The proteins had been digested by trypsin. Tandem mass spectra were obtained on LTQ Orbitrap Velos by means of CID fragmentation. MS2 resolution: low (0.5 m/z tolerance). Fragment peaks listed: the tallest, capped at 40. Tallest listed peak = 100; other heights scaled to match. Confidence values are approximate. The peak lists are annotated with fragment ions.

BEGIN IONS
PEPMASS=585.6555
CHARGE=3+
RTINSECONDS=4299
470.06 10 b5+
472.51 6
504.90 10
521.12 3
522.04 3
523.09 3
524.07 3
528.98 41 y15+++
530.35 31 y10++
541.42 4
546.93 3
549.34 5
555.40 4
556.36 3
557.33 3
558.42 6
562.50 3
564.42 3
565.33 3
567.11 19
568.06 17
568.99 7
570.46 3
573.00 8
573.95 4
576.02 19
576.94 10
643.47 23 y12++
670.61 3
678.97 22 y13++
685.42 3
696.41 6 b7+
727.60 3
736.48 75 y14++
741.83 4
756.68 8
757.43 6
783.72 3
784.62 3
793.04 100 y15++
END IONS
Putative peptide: GIIDAILN(deam)GDIDKAPTK, probability 0.85
Precursor mass error: -0.9 ppm | Cleavages seen: 5 of 16 | Order not fixed by the main ion series: G1-I2, N8-K17